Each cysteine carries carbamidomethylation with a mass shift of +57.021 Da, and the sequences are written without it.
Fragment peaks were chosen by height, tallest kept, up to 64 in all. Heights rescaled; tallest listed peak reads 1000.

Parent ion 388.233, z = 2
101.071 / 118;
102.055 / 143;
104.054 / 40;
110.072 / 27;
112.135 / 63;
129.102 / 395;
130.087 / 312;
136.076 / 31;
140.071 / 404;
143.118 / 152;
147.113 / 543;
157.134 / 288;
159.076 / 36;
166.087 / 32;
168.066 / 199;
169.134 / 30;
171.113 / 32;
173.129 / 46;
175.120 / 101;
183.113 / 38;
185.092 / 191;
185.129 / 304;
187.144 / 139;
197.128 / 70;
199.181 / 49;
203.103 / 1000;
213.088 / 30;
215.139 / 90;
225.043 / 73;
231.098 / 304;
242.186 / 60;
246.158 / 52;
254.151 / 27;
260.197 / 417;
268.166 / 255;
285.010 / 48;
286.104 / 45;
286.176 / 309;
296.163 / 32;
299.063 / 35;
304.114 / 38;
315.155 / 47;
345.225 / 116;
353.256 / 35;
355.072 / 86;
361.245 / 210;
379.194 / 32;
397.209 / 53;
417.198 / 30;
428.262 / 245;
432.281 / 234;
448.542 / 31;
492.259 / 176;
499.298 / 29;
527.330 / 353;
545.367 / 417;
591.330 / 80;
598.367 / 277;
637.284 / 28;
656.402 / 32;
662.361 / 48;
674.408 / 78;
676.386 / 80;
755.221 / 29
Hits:
1. TELATLK, 99%
PTMs: none
Molecular formula: C34H62N8O12
Explained intensity: 51%
Protein match: Uncharacterized protein (TPE_1918, S5ZP45)
Neutral mass: 774.451 Da
Residues the ladder does not order: none
Ion assignments: 102.055 = immonium E, 129.102 = y_1-H2O, 130.087 = y_1-NH3, 147.113 = y_1, 203.103 = a_2, 213.088 = b_2-H2O, 231.098 = b_2, 242.186 = y_2-H2O, 260.197 = y_2, 268.166 = int LAT-H2O, 286.176 = int LAT, 361.245 = y_3, 397.209 = b_4-H2O, 432.281 = y_4, 545.367 = y_5, 656.402 = y_6-H2O, 674.408 = y_6

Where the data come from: The sample: organism: Treponema pedis; material: cell pellet. The protease used was trypsin. Instrument used: Q Exactive.